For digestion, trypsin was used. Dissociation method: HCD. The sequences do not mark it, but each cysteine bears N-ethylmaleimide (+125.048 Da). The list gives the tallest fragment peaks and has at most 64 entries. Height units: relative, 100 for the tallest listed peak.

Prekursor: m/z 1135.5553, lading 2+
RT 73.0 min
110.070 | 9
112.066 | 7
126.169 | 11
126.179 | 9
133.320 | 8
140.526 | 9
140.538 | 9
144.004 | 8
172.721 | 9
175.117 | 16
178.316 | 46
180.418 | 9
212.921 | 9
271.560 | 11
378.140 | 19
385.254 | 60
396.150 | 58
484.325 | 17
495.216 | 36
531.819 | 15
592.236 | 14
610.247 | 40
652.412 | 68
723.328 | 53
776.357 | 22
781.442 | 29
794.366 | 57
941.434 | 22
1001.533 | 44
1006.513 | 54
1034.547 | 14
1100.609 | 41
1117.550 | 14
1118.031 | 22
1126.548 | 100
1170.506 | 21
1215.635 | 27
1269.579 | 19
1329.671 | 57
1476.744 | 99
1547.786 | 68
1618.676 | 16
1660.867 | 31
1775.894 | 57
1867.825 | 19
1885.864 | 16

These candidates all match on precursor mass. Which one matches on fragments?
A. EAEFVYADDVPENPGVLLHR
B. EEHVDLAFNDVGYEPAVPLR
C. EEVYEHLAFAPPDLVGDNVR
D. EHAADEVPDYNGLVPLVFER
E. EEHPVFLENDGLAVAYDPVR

Best fit: B
Per candidate, the matched b and y ions number 1 for A, 22 for B, 2 for C, 1 for D and 3 for E.

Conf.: almost certain, 99%
Fragment annotation: 175.117 = y1+ +R, 385.254 = y3+ +PL, 484.325 = y4+ +V, 652.412 = y6+ +PA, 1001.533 = y9+ +GYE, 1100.609 = y10+ +V, 1215.635 = y11+ +D, 1329.671 = y12+ +N, 1476.744 = y13+ +F, 1547.786 = y14+ +A, 1660.867 = y15+ +L, 1775.894 = y16+ +D, 1006.513 = y18++ +HV, 396.150 = b3+ +EEH, 495.216 = b4+ +V, 610.247 = b5+ +D, 723.328 = b6+ +L, 794.366 = b7+ +A, 941.434 = b8+ +F, 1170.506 = b10+ +ND, 1269.579 = b11+ +V, 1885.864 = b17+, 378.140 = b3-H2O+, 592.236 = b5-H2O+, 776.357 = b7-H2O+, 1867.825 = b17-H2O+, 1126.548 = parent-H2O++, 110.070 = imm(H)